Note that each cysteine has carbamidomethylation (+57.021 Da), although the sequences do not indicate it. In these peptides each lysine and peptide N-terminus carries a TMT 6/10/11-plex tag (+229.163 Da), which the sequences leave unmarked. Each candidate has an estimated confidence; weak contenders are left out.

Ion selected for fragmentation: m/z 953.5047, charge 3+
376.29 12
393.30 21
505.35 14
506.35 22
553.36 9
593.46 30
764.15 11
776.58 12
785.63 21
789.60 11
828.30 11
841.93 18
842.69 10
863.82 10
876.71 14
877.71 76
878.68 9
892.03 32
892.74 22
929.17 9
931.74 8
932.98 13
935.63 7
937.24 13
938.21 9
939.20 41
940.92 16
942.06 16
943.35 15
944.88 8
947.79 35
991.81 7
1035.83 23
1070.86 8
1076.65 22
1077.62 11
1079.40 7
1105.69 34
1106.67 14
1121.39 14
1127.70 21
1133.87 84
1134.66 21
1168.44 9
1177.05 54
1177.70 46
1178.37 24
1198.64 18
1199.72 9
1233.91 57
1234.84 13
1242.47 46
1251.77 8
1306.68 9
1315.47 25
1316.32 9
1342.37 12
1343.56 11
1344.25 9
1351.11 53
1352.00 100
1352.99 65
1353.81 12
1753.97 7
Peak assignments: none made
Sequence: no confident match

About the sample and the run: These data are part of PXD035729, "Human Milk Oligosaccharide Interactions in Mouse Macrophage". Sample from Mus musculus. Sample details: strain: RAW 264.7; material: macrophage cells; extract: streptavidin enrichment of probe-crosslinked proteins. Digestion of the proteins employed trypsin. The experiment used CID for fragmentation. The fragment scans are low resolution (about ±0.5 m/z).